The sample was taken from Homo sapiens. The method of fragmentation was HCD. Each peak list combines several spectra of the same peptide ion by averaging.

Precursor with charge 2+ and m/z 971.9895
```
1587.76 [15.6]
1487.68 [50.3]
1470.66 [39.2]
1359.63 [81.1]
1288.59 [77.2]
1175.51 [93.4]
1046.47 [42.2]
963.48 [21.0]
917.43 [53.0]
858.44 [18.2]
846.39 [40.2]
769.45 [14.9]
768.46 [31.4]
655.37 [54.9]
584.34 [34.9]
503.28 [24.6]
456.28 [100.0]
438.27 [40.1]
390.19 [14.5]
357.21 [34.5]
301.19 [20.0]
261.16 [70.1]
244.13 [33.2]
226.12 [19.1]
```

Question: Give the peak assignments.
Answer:
261.16 y(2)
390.19 y(3)
503.28 y(4)
846.39 y(7)
917.43 y(8)
1046.47 y(9)
1175.51 y(10)
1288.59 y(11)
1359.63 y(12)
1487.68 y(13)
357.21 b(3)
456.28 b(4)
584.34 b(5)
655.37 b(6)
768.46 b(7)
244.13 y(2)-NH3
1470.66 y(13)-NH3
438.27 b(4)-H2O
963.48 p-NH3 2+

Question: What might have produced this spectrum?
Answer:
1) LDKVQALEEANNDLENK (very strong)